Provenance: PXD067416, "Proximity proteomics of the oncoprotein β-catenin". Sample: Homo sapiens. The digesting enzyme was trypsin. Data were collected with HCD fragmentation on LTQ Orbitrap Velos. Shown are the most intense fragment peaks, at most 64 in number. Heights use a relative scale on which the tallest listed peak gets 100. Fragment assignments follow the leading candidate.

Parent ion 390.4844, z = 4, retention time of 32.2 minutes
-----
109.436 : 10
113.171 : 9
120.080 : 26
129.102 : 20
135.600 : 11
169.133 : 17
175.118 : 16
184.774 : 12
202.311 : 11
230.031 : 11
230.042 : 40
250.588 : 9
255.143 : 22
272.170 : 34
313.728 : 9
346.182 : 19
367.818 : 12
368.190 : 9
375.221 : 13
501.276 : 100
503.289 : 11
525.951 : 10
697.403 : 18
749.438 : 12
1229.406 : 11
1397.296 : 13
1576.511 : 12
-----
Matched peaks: 175.12 y(1) +R | 272.17 y(2) +P | 501.28 y(4) +TQ | 697.40 y(6) +PV | 749.44 b(6) | 375.22 b(6)++ | 255.14 y(2)-NH3
Possible peptides:
1) RRPEPIIPVTQPR, probability 90%
PTMs: none
Error: -1.2 ppm
Intensity explained: 43%
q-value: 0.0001
Protein: Symplekin (SYMPK, Q92797)
Protein positions: 521-533
Taxon: Homo sapiens
Measured neutral mass: 1557.908 Da
Order taken from the database: R1-I6, P8-V9, T10-Q11